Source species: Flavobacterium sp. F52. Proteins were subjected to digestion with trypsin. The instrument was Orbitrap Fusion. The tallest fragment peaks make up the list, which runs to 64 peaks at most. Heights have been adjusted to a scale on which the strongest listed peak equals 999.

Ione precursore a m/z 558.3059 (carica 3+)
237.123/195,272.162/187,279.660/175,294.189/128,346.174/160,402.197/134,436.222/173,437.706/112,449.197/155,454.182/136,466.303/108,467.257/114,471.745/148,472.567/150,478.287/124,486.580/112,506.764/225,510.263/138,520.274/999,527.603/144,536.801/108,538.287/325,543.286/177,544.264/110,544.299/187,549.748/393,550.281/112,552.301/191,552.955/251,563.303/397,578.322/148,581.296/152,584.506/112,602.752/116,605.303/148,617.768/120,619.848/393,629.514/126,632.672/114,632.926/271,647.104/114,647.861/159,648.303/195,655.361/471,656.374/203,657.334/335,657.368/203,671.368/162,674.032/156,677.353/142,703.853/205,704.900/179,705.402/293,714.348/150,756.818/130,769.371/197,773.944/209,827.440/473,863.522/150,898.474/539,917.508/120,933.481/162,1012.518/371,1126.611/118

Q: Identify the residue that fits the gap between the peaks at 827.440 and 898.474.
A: Here the gap is 71.034, a match for alanine (A) with its residue mass of 71.037.

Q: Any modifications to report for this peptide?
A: Negative.

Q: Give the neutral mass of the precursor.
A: The calculation (m/z − 1.00728) × 3 returns 1671.896 Da.

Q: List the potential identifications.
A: YTVALLNAGLHPEFK (firm, 99%)

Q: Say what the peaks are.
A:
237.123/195 a2,272.162/187 int. TVA,279.660/175 ?,294.189/128 ?,346.174/160 b3-H2O,402.197/134 ?,436.222/173 ?,437.706/112 ?,449.197/155 ?,454.182/136 ?,466.303/108 ?,467.257/114 ?,471.745/148 ?,472.567/150 ?,478.287/124 ?,486.580/112 ?,506.764/225 y9^2+,510.263/138 ?,520.274/999 y4,527.603/144 ?,536.801/108 ?,538.287/325 ?,543.286/177 ?,544.264/110 ?,544.299/187 ?,549.748/393 ?,550.281/112 ?,552.301/191 parent-H2O^3+,552.955/251 ?,563.303/397 y10^2+,578.322/148 ?,581.296/152 ?,584.506/112 ?,602.752/116 ?,605.303/148 ?,617.768/120 ?,619.848/393 y11^2+,629.514/126 ?,632.672/114 ?,632.926/271 ?,647.104/114 ?,647.861/159 ?,648.303/195 ?,655.361/471 y12^2+,656.374/203 ?,657.334/335 y5,657.368/203 ?,671.368/162 ?,674.032/156 ?,677.353/142 ?,703.853/205 ?,704.900/179 y13^2+,705.402/293 y13^2+ isotope,714.348/150 ?,756.818/130 ?,769.371/197 ?,773.944/209 ?,827.440/473 y7,863.522/150 ?,898.474/539 y8,917.508/120 ?,933.481/162 ?,1012.518/371 y9,1126.611/118 ?

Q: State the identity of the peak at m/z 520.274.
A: The ion y4 gives the peak at m/z 520.274; it corresponds to the last 4 residues (PEFK), charge 1+.

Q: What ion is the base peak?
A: m/z 520.274 is assigned as y4, that is, the last 4 residues (PEFK), charge 1+.